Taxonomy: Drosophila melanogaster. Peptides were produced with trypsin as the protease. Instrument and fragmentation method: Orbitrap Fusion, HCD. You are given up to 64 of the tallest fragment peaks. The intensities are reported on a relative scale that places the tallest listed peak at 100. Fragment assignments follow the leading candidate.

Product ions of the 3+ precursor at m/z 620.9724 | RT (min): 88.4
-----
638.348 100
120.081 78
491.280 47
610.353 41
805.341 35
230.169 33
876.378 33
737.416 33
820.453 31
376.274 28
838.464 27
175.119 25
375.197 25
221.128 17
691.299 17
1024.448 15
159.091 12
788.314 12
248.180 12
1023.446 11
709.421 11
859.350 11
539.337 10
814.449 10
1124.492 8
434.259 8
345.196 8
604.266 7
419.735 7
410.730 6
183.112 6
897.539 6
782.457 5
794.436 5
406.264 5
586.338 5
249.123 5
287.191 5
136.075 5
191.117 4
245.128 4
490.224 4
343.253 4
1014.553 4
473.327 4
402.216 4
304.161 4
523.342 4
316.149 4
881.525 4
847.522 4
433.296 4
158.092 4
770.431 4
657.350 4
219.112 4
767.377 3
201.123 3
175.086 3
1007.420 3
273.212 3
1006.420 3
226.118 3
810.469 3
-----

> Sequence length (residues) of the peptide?
Number of residues: 15.

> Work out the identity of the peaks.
{"b4": 638.348, "F immonium": 120.081, "b3": 491.280, "a4": 610.353, "y7": 805.341, "tag ion": 230.169, "y8": 876.378, "b5": 737.416, "b6-H2O": 820.453, "b6": 838.464, "y1": 175.119, "y3": 375.197, "internal TF-CO": 221.128, "y6": 691.299, "y7-NH3": 788.314, "y9": 1023.446, "a5": 709.421, "y8-NH3": 859.350, "y10": 1124.492, "b2": 434.259, "y5": 604.266, "internal VT-H2O": 183.112, "a2": 406.264, "internal TF": 249.123, "b1": 287.191, "internal FA-CO": 191.117, "y4": 490.224, "y2": 304.161, "y1-NH3": 158.092, "internal FA": 219.112, "internal VT": 201.123, "y9-NH3 13C": 1007.420, "y9-NH3": 1006.420, "a6": 810.469}

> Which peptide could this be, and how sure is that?
[TMT6plex]-GFGFVTFANSNDAER
Confidence in the match: almost certain
Also possible: none in contention